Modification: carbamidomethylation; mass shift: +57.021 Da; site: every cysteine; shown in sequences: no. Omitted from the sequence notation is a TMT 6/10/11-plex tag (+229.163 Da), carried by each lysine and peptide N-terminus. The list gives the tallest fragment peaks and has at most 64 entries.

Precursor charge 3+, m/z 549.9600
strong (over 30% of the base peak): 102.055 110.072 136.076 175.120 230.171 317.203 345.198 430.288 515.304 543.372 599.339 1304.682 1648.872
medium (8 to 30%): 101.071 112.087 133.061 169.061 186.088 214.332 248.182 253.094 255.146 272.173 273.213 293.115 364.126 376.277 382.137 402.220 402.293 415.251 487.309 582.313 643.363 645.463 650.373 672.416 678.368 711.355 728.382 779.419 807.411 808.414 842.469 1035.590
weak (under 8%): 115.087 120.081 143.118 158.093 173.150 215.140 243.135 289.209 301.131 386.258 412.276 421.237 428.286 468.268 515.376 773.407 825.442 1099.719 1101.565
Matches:
  N(deam)GLYEIENGRPR (99%)
Chemical formula: C68[13C]4H115N20[15N]O23
Monoisotopic mass: 1646.8579 Da
Error: +0.1 ppm
Matched intensity: 49%
Backbone bonds with an ion: 9 of 11
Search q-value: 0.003
Observed mass: 1646.858 Da
Order not fixed by the main ion series: N8-R10
Identified fragments: 102.055 is imm E; 112.087 is imm R-NH3; 136.076 is imm Y; 158.093 is y_1-NH3; 175.120 is y_1; 230.171 is intact tag; 255.146 is y_2-NH3; 272.173 is y_2; 317.203 is a_1; 345.198 is b_1; 402.220 is b_2; 421.237 is y_7++; 468.268 is y_4-NH3; 487.309 is a_3; 515.304 is b_3; 582.313 is y_5-NH3; 599.339 is y_5; 650.373 is a_4; 678.368 is b_4; 711.355 is y_6-NH3; 728.382 is y_6; 779.419 is a_5; 807.411 is b_5

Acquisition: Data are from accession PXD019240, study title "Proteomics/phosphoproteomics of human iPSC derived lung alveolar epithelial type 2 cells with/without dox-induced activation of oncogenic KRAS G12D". Sample organism: Homo sapiens. Sample conditions: strain: iPSC line with NKX2-1 GFP and SFTPC tdTomato reporters; material: iPSC-derived alveolar epithelial type 2 cells; genotype: doxycycline-inducible KRAS G12D in AAVS1; extract: whole proteome; tmt mix: doxycycline vs vehicle. Protease: trypsin. Acquisition instrument: Q Exactive HF-X. The peak lists were processed by MaxQuant, which moves fragments of known charge to their 1+ m/z.